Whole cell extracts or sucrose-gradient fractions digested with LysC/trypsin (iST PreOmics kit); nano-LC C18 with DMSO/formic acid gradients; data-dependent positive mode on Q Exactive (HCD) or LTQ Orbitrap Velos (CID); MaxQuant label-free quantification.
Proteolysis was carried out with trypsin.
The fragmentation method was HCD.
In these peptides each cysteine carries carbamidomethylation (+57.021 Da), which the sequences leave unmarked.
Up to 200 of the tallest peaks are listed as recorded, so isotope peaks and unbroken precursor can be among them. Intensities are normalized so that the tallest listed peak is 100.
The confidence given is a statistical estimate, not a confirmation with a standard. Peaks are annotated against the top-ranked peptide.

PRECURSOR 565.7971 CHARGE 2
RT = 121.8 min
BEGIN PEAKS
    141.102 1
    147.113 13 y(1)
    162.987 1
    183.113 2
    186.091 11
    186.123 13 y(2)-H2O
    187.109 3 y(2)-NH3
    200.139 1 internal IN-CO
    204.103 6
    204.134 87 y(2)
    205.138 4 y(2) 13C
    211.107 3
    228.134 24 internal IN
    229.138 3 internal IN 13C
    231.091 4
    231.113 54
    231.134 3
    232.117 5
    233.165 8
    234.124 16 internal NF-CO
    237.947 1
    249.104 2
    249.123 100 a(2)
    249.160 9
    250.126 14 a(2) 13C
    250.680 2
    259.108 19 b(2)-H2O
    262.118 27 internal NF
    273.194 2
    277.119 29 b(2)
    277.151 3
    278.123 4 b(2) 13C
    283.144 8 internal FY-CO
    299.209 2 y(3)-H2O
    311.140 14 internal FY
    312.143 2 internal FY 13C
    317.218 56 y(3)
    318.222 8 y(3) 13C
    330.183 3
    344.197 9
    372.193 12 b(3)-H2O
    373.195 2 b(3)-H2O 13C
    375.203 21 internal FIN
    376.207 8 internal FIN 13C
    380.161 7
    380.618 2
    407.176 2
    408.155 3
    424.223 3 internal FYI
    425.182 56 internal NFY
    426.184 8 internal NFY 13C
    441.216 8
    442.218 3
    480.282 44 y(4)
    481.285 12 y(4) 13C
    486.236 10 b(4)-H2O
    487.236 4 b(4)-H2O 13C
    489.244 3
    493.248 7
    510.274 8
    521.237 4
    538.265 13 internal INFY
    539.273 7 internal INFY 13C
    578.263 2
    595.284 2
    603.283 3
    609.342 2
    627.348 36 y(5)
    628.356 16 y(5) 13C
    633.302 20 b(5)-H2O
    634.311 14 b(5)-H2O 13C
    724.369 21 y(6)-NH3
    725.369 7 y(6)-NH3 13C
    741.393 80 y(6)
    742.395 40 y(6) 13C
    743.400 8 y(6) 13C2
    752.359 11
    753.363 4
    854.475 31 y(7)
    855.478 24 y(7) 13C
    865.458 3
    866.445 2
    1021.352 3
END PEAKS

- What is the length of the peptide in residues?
  Number of residues: 9.

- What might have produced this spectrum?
  EFINFYIGK [firm, 99%]

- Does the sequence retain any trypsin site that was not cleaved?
  Missed sites: 0.

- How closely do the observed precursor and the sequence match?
  Since the calculated m/z is 565.7977, the error works out to -1.0 ppm.

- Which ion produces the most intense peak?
  Identity of m/z 249.123: a(2) - the first 2 residues (EF), charge 1+, minus CO.